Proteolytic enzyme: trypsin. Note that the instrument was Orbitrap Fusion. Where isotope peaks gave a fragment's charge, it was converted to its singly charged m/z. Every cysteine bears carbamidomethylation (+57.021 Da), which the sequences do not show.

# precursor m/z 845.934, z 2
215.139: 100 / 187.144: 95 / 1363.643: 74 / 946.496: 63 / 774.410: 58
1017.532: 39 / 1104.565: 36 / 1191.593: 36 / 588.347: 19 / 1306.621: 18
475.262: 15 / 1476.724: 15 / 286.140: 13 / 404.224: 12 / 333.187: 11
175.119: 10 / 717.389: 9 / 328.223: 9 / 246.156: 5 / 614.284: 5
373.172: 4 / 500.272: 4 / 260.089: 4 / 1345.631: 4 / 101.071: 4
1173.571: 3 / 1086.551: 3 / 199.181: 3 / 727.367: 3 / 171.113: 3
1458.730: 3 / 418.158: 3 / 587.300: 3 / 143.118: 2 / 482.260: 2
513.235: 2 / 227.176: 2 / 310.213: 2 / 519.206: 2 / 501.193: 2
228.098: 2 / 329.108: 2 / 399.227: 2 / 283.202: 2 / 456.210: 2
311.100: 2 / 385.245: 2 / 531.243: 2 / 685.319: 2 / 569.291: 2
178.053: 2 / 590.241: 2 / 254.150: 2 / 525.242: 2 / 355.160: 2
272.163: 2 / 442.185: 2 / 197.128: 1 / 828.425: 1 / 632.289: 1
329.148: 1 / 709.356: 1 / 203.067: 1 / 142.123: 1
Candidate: TLIGDSSATAGELAASAR (confident)
Modifications: none; Molecular formula: C69H119N21O28; Matched intensity: 93%; Bonds covered: 15 of 17; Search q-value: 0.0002; Residues the ladder does not order: T1-L2, T9-A10
Assignments:
m/z 215.139: b2
m/z 187.144: a2
m/z 1363.643: y15
m/z 946.496: y10
m/z 774.410: y8
m/z 1017.532: y11
m/z 1104.565: y12
m/z 1191.593: y13
m/z 588.347: y6
m/z 1306.621: y14
m/z 475.262: y5
m/z 1476.724: y16
m/z 286.140: IGD internal
m/z 404.224: y4
m/z 333.187: y3
m/z 175.119: y1
m/z 717.389: y7
m/z 328.223: b3
m/z 246.156: y2
m/z 373.172: IGDS internal
m/z 500.272: b5
m/z 260.089: GDS internal
m/z 1345.631: y15-H2O
m/z 1086.551: y12-H2O
m/z 199.181: LI-CO internal
m/z 727.367: b8-H2O
m/z 171.113: IG internal
m/z 1458.730: y16-H2O
m/z 587.300: b6
m/z 143.118: IG-CO internal
m/z 482.260: b5-H2O
m/z 227.176: LI internal
m/z 310.213: b3-H2O
m/z 399.227: LIGD internal
m/z 385.245: b4
m/z 569.291: b6-H2O
m/z 197.128: b2-H2O
m/z 203.067: DS internal